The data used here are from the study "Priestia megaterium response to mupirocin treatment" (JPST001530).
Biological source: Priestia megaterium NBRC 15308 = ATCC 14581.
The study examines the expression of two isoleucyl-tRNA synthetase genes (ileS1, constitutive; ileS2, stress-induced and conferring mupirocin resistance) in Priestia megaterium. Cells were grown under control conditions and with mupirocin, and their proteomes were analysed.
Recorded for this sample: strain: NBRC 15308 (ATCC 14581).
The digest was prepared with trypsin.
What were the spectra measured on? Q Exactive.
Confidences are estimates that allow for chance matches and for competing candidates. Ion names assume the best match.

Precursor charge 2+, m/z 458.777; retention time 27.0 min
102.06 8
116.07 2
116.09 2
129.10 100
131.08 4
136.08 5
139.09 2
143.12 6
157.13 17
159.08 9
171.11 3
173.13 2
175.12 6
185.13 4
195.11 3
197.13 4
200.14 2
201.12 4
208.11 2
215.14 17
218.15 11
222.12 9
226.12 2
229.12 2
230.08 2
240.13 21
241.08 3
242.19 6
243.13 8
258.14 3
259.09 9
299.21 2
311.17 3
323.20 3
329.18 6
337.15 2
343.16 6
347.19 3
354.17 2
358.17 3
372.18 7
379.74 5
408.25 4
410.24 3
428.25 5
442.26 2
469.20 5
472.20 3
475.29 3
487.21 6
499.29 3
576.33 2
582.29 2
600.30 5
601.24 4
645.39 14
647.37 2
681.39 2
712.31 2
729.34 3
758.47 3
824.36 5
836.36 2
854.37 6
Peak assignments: immonium E (102.06), y1-H2O (129.10), y2-H2O (200.14), y2-NH3 (201.12), y2 (218.15), b2-H2O (240.13), b2 (258.14), b3-H2O (311.17), b3 (329.18), b4-H2O (410.24), b4 (428.25), b7-H2O (681.39)
Peptide matches: {"KEAVIASAK": 0.60}